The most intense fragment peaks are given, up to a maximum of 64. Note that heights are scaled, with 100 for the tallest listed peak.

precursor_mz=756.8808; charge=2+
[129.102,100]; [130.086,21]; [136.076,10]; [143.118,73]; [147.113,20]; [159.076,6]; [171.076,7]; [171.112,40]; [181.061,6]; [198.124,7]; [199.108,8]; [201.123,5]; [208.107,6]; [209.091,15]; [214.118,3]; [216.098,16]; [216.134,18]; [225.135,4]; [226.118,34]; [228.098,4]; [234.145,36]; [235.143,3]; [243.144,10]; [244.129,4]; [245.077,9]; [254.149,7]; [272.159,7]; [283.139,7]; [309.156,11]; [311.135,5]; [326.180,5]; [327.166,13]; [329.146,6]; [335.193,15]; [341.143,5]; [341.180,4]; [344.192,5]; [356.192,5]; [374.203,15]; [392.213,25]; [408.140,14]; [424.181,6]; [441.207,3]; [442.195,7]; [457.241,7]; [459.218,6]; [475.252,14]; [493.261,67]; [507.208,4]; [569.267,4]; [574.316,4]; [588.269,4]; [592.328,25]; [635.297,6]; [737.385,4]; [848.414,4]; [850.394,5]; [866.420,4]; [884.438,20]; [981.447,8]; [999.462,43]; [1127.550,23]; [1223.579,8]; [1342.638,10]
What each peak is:
129.102	y1-18
130.086	y1-17
136.076	Y immonium
143.118	a2
147.113	y1
159.076	internal-TG
171.112	b2
201.123	internal-VT
216.098	internal-TN
216.134	y2-18
234.145	y2
243.144	internal-NK
244.129	internal-KD
245.077	internal-DE
254.149	b3-18
272.159	b3
326.180	internal-TNK-18
335.193	y3
344.192	internal-TNK
374.203	y4-18
392.213	y4
408.140	internal-DEY
459.218	internal-TNKD
475.252	y5-18
493.261	y5
507.208	internal-DEYV
574.316	y6-18
592.328	y6
737.385	y7-18
866.420	y8-18
884.438	y8
981.447	y9-18
999.462	y9
1127.550	y10
1223.579	y11-18
1342.638	y12
Peptide: AVTNKDEYVTGTSK
Confidence: confident
Modifications: none
Molecular formula: C64H105N17O25
Calculated mass: 1511.7468 Da
Precursor mass error: +0.2 ppm
Intensity explained: 78%
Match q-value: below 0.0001
Protein: Cell wall-associated protease (wprA, A0A0B6AKP5)

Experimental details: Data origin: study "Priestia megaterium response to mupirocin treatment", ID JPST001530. Organism: Priestia megaterium NBRC 15308 = ATCC 14581. Conditions of this sample: strain: NBRC 15308 (ATCC 14581). Proteins were subjected to digestion with trypsin. Mass spectrometer: Q Exactive.